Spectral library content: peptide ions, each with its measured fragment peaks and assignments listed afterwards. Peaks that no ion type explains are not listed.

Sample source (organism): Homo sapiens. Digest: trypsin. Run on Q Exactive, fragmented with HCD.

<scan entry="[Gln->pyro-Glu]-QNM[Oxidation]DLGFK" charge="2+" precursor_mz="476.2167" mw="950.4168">
<mz>120.081 129.102 130.086 147.113 208.072 209.056 226.082 263.068 276.170 294.181 309.120 351.203 373.118 444.218 464.287 471.118 488.146 579.314</mz>
<intensity>50 71 59 100 12 7 13 8 8 30 36 97 24 8 25 21 26 21</intensity>
<assignment>"immonium F" "y1-H2O" "y1-NH3" "y1" "b2-H2O" "b2-NH3" "b2" "M[Oxidation]D internal" "y2-H2O" "y2" "b3-CH4SO" "y3" "b3" "precursor-CH4SO^2" "y4" "b4-NH3" "b4" "y5"</assignment>
</scan>
Assignment confidence: confident

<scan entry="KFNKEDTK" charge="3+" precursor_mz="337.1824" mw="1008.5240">
<mz>101.107 102.055 120.081 129.102 130.086 147.113 230.150 243.146 248.160 259.145 262.118 363.187 390.213 441.221 474.218 487.216 492.230 519.257 620.323 734.368</mz>
<intensity>5 12 74 100 25 34 12 4 56 5 5 8 6 5 5 4 9 4 6 5</intensity>
<assignment>"a1" "immonium E" "immonium F" "y1-H2O" "y1-NH3" "y1" "y2-H2O" "NK internal" "y2" "b2-NH3" "FN internal" "y3" "b3" "y7^2" "y4-H2O" "NKED internal" "y4" "FNKE internal" "y5" "y6"</assignment>
</scan>
Assignment confidence: confident